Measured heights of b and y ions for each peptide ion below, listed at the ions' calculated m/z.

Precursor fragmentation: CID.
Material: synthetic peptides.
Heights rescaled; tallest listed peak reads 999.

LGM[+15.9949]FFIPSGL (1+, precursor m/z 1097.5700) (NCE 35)
373.208 50 y4
465.217 30 b4
486.292 60 y5
612.285 190 b5
633.361 60 y6
725.369 999 b6
780.429 10 y7
822.422 30 b7
909.454 60 b8
966.475 120 b9
984.486 20 y9

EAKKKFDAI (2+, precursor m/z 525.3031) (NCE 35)
203.139 156 y2
424.237 219 b7^2
425.263 406 y7^2
457.277 31 b4
459.756 999 b8^2
460.782 780 y8^2
465.234 62 y4
585.372 62 b5
593.329 312 y5
721.424 375 y6
732.440 62 b6
847.467 94 b7
849.519 62 y7
918.504 62 b8

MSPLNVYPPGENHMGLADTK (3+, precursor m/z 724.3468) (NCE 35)
248.160 69 y2
429.217 34 b4
543.260 34 b5
635.298 52 y12^2
642.328 189 b6
683.825 792 y13^2
765.356 999 y14^2
805.391 103 b7
814.891 189 y15^2
872.429 379 y8
928.454 86 y17^2
962.440 138 b18^2
976.980 276 y18^2
1020.496 86 y19^2

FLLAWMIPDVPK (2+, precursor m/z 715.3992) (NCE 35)
244.166 289 y2
261.160 145 b2
334.703 53 y6^2
343.234 39 y3
374.244 118 b3
400.223 66 y7^2
445.281 223 b4
458.261 26 y4
493.262 66 y8^2
528.781 26 y9^2
555.314 999 y5
585.323 158 y10^2
631.360 302 b5
641.865 118 y11^2
668.398 394 y6
762.401 276 b6
799.438 579 y7
875.485 526 b7
972.538 39 b8
985.518 526 y8
1056.555 302 y9
1087.564 53 b9
1169.639 184 y10
1186.633 526 b10
1282.723 26 y11
1283.686 26 b11

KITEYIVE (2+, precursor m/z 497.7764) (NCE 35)
148.060 180 y1
242.186 10 b2
247.129 290 y2
343.234 30 b3
360.213 70 y3
374.716 60 b6^2
424.250 300 b7^2
472.277 100 b4
523.276 80 y4
635.340 110 b5
652.319 30 y5
748.424 629 b6
753.367 30 y6
847.492 999 b7